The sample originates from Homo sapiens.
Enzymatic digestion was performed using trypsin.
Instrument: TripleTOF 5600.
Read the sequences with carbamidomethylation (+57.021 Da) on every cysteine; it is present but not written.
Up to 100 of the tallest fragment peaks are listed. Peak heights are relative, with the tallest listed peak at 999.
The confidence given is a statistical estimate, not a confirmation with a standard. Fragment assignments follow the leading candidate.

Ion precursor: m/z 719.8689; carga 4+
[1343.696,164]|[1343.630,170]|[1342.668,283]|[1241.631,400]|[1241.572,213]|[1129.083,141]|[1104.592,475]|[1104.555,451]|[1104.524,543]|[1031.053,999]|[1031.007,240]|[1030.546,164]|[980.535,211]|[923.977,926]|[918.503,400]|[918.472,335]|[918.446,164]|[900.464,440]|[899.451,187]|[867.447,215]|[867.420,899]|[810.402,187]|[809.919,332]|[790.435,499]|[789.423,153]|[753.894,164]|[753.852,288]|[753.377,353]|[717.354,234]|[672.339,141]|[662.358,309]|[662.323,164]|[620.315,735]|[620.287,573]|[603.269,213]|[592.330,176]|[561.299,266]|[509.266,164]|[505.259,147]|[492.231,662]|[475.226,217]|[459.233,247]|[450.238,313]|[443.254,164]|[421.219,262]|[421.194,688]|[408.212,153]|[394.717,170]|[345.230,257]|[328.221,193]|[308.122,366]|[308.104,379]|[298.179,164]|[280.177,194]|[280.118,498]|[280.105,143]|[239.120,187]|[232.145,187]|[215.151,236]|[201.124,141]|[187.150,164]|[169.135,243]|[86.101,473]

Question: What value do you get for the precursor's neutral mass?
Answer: Take the m/z, subtract 1.00728, multiply what remains by 4, and you get 2875.446 Da.

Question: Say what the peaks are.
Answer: y2 = 232.145 | a2 = 280.118 | int(PVT) = 298.179 | b2 = 308.104 | y3 = 345.230 | b3 = 421.194 | int(TLLD) = 443.254 | b4 = 492.231 | y5 = 561.299 | b5-17 = 603.269 | b5 = 620.287 | y6 = 662.358 | b6 = 717.354 | y12(2+) = 753.377 | y13(2+) = 809.919 | y14(2+) = 867.420 | b8-18 = 899.451 | y8-18 = 900.464 | y8 = 918.472 | y15(2+) = 923.977 | b9 = 1030.546 | y17(2+) = 1031.007 | y9 = 1104.555 | y19(2+) = 1129.083 | b11-17 = 1241.631 | y11 = 1342.668

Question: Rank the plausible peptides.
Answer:
  CFLAQPVTLLDIYTHWQQTSELGR: 99%

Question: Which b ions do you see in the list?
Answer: b2, b3, b4, b5, b6 and b9.

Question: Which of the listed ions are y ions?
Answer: y2, y3, y5, y6, y8, y9, y11, y12, y13, y14, y15, y17 and y19.

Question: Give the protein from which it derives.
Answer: Treacle protein (TCOF1, Q13428), residues 38 to 61.